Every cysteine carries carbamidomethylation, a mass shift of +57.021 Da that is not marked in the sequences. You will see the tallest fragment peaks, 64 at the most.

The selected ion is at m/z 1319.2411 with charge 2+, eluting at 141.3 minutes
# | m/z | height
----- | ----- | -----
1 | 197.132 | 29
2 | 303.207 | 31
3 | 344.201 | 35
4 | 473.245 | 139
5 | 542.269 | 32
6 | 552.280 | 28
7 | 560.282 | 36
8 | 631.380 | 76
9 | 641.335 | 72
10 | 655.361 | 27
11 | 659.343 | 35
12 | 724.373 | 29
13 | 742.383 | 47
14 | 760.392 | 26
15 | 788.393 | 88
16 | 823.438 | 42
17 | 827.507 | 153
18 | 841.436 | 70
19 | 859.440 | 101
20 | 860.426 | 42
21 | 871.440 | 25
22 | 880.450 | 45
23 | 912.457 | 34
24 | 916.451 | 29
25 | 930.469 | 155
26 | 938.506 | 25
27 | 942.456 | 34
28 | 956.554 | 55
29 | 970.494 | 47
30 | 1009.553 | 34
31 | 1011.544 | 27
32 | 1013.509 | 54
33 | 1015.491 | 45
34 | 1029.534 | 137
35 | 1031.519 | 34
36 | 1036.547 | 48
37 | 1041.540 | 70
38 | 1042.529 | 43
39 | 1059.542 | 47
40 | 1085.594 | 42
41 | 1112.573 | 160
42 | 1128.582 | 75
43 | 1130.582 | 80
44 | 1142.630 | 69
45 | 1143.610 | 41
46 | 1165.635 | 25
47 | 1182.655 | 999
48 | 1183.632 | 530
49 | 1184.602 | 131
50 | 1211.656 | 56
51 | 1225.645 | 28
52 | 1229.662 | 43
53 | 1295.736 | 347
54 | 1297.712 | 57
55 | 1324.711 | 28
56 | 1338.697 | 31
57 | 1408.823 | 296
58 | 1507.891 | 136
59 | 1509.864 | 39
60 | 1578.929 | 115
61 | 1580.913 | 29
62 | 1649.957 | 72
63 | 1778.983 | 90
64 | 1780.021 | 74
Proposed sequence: TVPVFESVEAAVLLPEEPVSQLGVK
Estimated confidence: firm, 99%
Modified residues: none | Molecular formula: C121H197N27O38 | Calculated mass: 2636.4313 Da | Error: +13.8 ppm | Matched intensity: 60% | Bonds covered: 13 of 24 | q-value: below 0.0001 | From protein: Transducin beta-like protein 3 (TBL3, Q12788) | Organism: Homo sapiens | Measured neutral mass: 2636.468 Da | Residues whose order the peaks leave open: T1-S7, P18-V19, S20-L22, G23-K25
Identified fragments:
mz,ion
197.13,int VP
303.21,y3
344.20,int PVF
473.25,int PVFE
560.28,int PVFES
631.38,y6
655.36,b6-H2O
659.34,int PVFESV
742.38,b7-H2O
760.39,b7
827.51,y8
841.44,b8-H2O
956.55,y9
970.49,b9-H2O
1041.54,b10-H2O
1059.54,b10
1085.59,y10
1112.57,b11-H2O
1130.58,b11
1165.64,y11-NH3
1182.66,y11
1211.66,b12-H2O
1229.66,b12
1295.74,y12
1324.71,b13-H2O
1408.82,y13
1507.89,y14
1578.93,y15
1649.96,y16
1778.98,y17

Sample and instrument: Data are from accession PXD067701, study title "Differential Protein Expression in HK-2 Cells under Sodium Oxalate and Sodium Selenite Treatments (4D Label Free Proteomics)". The biological material was derived from Homo sapiens. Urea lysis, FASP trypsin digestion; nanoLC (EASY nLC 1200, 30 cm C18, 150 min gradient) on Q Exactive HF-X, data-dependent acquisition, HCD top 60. Conditions of this sample: strain: HK-2; material: cells. Digestion enzyme: trypsin. The method of fragmentation was HCD.